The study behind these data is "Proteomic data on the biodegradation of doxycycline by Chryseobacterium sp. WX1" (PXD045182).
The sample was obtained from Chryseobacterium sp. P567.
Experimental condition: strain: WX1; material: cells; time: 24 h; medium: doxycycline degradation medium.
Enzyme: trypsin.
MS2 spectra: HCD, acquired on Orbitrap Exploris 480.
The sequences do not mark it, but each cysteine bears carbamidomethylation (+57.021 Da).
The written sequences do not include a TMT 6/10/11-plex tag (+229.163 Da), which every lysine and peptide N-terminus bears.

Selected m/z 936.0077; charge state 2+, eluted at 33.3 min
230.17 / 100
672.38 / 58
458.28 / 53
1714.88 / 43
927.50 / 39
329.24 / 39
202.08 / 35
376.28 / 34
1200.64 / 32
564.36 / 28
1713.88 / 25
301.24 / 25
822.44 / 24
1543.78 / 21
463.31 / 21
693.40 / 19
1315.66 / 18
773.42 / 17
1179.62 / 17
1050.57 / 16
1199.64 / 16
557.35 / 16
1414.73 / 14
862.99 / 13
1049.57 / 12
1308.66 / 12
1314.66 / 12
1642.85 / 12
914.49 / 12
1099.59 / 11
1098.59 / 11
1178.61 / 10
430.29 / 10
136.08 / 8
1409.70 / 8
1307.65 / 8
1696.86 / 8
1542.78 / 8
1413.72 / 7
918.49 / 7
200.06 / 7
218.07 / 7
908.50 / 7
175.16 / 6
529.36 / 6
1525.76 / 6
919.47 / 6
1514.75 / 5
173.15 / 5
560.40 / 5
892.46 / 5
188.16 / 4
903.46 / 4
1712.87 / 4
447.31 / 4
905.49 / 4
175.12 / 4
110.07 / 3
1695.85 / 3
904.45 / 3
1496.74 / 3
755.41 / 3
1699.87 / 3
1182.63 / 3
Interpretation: VEVDTYIEETSK
Chance of being right: 99%
Modified residues: only the fixed ones; Molecular formula: C77[13C]8H137N15[15N]2O29; Mass error: +1.7 ppm; Share of listed intensity explained: 59%; Bonds covered: 10 of 11; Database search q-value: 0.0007; Protein: Leucine--tRNA ligase (leuS, A0A411DI35); Measured neutral mass: 1870.001 Da; Order not fixed by the main ion series: Y6-I7
Assignments:
230.17 / 100 [tag ion]
672.38 / 58 [b4+]
458.28 / 53 [b2+]
1714.88 / 43 [?]
927.50 / 39 [?]
329.24 / 39 [b1+]
202.08 / 35 [?]
376.28 / 34 [y1+]
1200.64 / 32 [?]
564.36 / 28 [y3+]
1713.88 / 25 [?]
301.24 / 25 [a1+]
822.44 / 24 [y5+]
1543.78 / 21 [?]
463.31 / 21 [y2+]
693.40 / 19 [y4+]
1315.66 / 18 [y9+ M+1]
773.42 / 17 [b5+]
1179.62 / 17 [?]
1050.57 / 16 [?]
1199.64 / 16 [y8+]
557.35 / 16 [b3+]
1414.73 / 14 [?]
862.99 / 13 [?]
1049.57 / 12 [b7+]
1308.66 / 12 [b9+ M+1]
1314.66 / 12 [y9+]
1642.85 / 12 [?]
914.49 / 12 [?]
1099.59 / 11 [y7+ M+1]
1098.59 / 11 [y7+]
1178.61 / 10 [b8+]
430.29 / 10 [a2+]
136.08 / 8 [Imm-Y]
1409.70 / 8 [?]
1307.65 / 8 [b9+]
1696.86 / 8 [?]
1542.78 / 8 [y11+]
1413.72 / 7 [y10+]
918.49 / 7 [?]
200.06 / 7 [?]
218.07 / 7 [?]
908.50 / 7 [?]
175.16 / 6 [?]
529.36 / 6 [a3+]
1525.76 / 6 [?]
919.47 / 6 [?]
1514.75 / 5 [?]
173.15 / 5 [?]
560.40 / 5 [?]
892.46 / 5 [?]
188.16 / 4 [?]
903.46 / 4 [?]
1712.87 / 4 [?]
447.31 / 4 [?]
905.49 / 4 [?]
175.12 / 4 [?]
110.07 / 3 [?]
1695.85 / 3 [?]
904.45 / 3 [?]
1496.74 / 3 [?]
755.41 / 3 [b5-H2O+]
1699.87 / 3 [?]
1182.63 / 3 [?]